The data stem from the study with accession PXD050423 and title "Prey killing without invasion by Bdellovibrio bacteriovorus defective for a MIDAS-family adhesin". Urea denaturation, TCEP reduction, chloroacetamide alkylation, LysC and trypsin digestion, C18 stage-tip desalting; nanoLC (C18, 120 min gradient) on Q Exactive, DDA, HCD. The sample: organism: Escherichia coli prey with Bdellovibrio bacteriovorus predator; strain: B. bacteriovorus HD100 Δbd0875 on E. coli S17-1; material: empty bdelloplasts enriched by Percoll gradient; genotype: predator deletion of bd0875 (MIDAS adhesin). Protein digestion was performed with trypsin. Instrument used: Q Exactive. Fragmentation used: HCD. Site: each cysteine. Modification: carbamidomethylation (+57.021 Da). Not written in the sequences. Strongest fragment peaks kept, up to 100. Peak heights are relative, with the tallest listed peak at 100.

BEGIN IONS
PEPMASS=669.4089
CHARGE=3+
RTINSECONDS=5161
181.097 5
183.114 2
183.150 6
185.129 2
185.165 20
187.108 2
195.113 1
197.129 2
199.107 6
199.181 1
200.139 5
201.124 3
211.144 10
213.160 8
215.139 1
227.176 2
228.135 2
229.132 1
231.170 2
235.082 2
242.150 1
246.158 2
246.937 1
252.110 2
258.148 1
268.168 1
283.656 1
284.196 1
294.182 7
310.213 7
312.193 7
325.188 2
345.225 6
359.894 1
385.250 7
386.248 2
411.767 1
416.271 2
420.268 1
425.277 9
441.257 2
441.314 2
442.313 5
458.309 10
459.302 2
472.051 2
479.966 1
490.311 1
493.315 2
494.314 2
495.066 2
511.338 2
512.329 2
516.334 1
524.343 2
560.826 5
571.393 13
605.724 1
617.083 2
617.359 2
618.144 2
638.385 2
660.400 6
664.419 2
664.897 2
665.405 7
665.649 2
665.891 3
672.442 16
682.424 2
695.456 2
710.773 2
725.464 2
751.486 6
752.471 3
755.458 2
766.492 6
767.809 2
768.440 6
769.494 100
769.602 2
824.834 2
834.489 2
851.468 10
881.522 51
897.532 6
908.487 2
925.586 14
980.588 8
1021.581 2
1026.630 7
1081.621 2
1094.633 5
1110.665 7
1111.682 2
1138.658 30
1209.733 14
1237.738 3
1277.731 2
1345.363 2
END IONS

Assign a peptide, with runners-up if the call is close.
- LVAARLAADVTGVPTLLVAR (confident, 99%)

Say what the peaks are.
181.097,internal PT-H2O
183.114,internal VT-H2O
185.129,internal LA
185.165,a2
197.129,internal VP
199.107,internal PT
199.181,internal LL-CO
201.124,internal VT
213.160,b2
215.139,internal TL
227.176,internal LL
229.132,y2-NH3
242.150,internal VAA
246.158,y2
284.196,b3
294.182,internal PTL-H2O
312.193,internal PTL
345.225,y3
385.250,y7^2
425.277,internal PTLL
458.309,y4
494.314,b5-NH3
511.338,b5
524.343,internal PTLLV
560.826,b12-H2O^2
571.393,y5
672.442,y6
695.456,b7
751.486,y7-H2O
752.471,y7-NH3
766.492,b8
769.494,y7
881.522,b9
897.532,y18^2
925.586,y9
980.588,b10
1026.630,y10
1110.665,a12
1138.658,b12
1209.733,a13
1237.738,b13

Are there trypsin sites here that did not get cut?
The missed-cleavage count is 1, with no cut after R5.

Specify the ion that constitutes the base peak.
The peak at m/z 769.494 comes from y7, that is, the last 7 residues (PTLLVAR), charge 1+.

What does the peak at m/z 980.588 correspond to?
The identity of the m/z 980.588 peak is b10: the first 10 residues (LVAARLAADV), charge 1+.